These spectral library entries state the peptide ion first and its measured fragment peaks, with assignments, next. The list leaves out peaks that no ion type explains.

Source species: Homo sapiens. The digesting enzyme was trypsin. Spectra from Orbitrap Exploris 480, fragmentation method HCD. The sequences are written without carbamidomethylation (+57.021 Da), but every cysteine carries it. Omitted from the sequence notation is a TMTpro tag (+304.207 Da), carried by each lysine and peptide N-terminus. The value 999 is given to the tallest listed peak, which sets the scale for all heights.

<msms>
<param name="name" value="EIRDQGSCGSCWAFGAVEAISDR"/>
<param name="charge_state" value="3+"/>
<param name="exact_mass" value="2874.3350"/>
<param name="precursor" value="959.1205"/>
<masses>120.081 158.092 159.092 175.119 273.120 276.134 305.214 377.178 409.739 434.257 490.262 561.298 690.340 697.830 768.847 777.851 789.408 801.441 860.445 870.890 897.895 906.410 917.468 953.114 979.945 1008.453 1043.974 1064.538 1073.561 1093.500 1135.575 1158.030 1221.550 1321.650 1481.690 1625.731 2057.888</masses>
<heights>251 99 332 999 81 87 205 138 148 183 101 511 233 136 91 597 233 157 161 295 88 457 776 80 154 196 231 818 94 143 563 102 338 286 103 97 80</heights>
<annotation>"F immonium" "y1-NH3" "W immonium" "y1" "y2-NH3" "int(AFG)" "tag ion" "y3" "b4^2" "b1" "y4" "y5" "y6" "b10^2" "b11-H2O^2" "b11^2" "y7" "b4-NH3" "y8" "b12^2" "b13-NH3^2" "b13^2" "y9" "precursor-H2O^3" "b14^2" "b15^2" "b16^2" "y10" "b7-NH3" "b17^2" "y11" "b18^2" "y22^2" "y12" "y13" "y15" "y19"</annotation>
</msms>
Conf.: almost certain

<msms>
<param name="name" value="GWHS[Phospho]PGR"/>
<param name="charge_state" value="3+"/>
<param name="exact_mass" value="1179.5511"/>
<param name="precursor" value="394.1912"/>
<masses>110.071 112.087 158.093 159.092 175.119 232.140 268.140 296.151 305.065 305.215 312.167 317.128 324.146 329.193 334.241 343.191 361.183 361.532 362.236 377.701 398.215 520.320 535.274 548.316 721.355</masses>
<heights>698 46 58 254 251 56 194 22 22 60 46 56 29 999 47 55 20 165 340 47 353 244 320 162 42</heights>
<annotation>"H immonium" "R-NH3 immonium" "y1-NH3" "W immonium" "y1" "y2" "y5-H3PO4^2" "int(WH-CO)" "int(HS[Phospho])" "tag ion" "y3-NH3" "y5^2" "int(WH)" "y3" "a1" "b3^2" "y6-H3PO4^2" "precursor-H3PO4^3" "b1" "b4-H3PO4^2" "y4-H3PO4" "a2" "y5-H3PO4" "b2" "y6-H3PO4"</annotation>
</msms>
Conf.: almost certain

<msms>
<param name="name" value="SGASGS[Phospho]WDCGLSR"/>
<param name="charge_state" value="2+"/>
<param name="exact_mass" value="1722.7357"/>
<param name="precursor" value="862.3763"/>
<masses>112.087 175.119 245.125 262.152 305.214 331.144 392.248 432.257 449.267 492.308 520.304 574.278 575.261 592.287 607.337 664.359 707.318 733.379 813.386 893.395 919.464 1019.439 1034.485 1106.472 1234.526</masses>
<heights>42 166 34 45 111 32 92 66 36 40 88 41 63 682 65 45 52 79 999 114 34 49 141 51 78</heights>
<annotation>"R-NH3 immonium" "y1" "y2-NH3" "y2" "tag ion" "int(CGL)" "b1" "y4" "b2" "a3" "b3" "y5-H2O" "y5-NH3" "y5" "b4" "b5" "y6" "b6-H3PO4" "precursor-H3PO4^2" "y7" "b7-H3PO4" "y9-H3PO4" "b8-H3PO4" "y10-H3PO4" "y12-H3PO4"</annotation>
</msms>
Conf.: almost certain

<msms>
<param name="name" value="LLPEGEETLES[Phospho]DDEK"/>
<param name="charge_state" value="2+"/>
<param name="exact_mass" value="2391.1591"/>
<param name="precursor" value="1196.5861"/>
<masses>227.103 305.215 390.304 413.166 418.298 451.320 503.388 531.383 542.210 562.353 580.362 643.257 695.390 729.483 757.479 810.417 814.500 879.437 882.413 943.541 977.419 1008.480 1072.585 1121.563 1147.599 1155.622 1173.631 1222.612 1286.715 1351.656 1415.753 1537.720 1714.838 1763.817 1876.891</masses>
<heights>36 245 263 39 999 248 110 844 48 55 254 30 190 24 116 68 36 107 35 73 24 173 84 96 317 25 75 90 47 63 34 87 25 230 41</heights>
<annotation>"int(PE)" "tag ion" "a1" "int(PEGE)" "b1" "y1" "a2" "b2" "int(PEGEE)" "y2-H2O" "y2" "int(PEGEET)" "y3" "a4" "b4" "y4" "b5" "y5-H3PO4" "y13-H3PO4^2" "b6" "y5" "y6-H3PO4" "b7" "y7-H3PO4" "precursor-H3PO4^2" "b8-H2O" "b8" "y8-H3PO4" "b9" "y9-H3PO4" "b10" "y11-H3PO4" "b13-H3PO4" "y13-H3PO4" "y14-H3PO4"</annotation>
</msms>
Conf.: almost certain

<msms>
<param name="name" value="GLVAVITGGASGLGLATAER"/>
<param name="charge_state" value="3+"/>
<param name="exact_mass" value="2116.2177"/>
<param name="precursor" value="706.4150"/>
<masses>159.077 171.113 173.092 175.119 197.128 198.087 215.139 216.098 273.119 287.135 304.161 305.214 362.236 375.199 447.325 459.221 475.320 476.246 547.283 574.388 617.433 645.425 660.368 717.388 744.493 830.472 857.577 887.494 956.520 958.626 974.526 1045.562 1102.582 1141.599 1159.606 1242.649 1260.654 1373.742</masses>
<heights>33 24 17 96 28 21 41 88 18 35 17 18 25 35 25 24 150 65 120 336 17 999 64 331 877 93 149 252 18 23 254 74 148 24 238 37 210 34</heights>
<annotation>"int(TG)" "int(VA)" "int(AT)" "y1" "int(IT-H2O)" "int(TGG-H2O)" "int(IT)" "int(TGG)" "int(GGAS)" "y2-NH3" "y2" "tag ion" "b1" "y3" "a2" "y4-NH3" "b2" "y4" "y5" "b3" "a4" "b4" "y6" "y7" "b5" "y8" "b6" "y9" "y10-H2O" "b7" "y10" "y11" "y12" "y13-H2O" "y13" "y14-H2O" "y14" "y15"</annotation>
</msms>
Conf.: almost certain

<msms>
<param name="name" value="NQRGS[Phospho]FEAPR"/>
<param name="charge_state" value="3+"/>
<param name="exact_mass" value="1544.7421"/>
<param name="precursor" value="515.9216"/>
<masses>112.087 120.081 158.092 175.119 255.145 272.172 305.214 326.182 343.209 352.212 380.722 415.233 419.257 454.240 472.251 483.262 488.768 547.317 553.289 588.807 602.276 619.319 688.342 745.363</masses>
<heights>114 58 85 255 397 202 60 72 422 76 44 165 132 67 141 999 76 77 256 120 47 209 120 342</heights>
<annotation>"R-NH3 immonium" "F immonium" "y1-NH3" "y1" "y2-NH3" "y2" "tag ion" "y3-NH3" "y3" "b3^2" "b4^2" "b5-H3PO4^2" "b1" "y4-H2O" "y4" "precursor-H3PO4^3" "b6-H3PO4^2" "b2" "b7-H3PO4^2" "b8-H3PO4^2" "b7^2" "y5" "y6-H3PO4" "y7-H3PO4"</annotation>
</msms>
Conf.: almost certain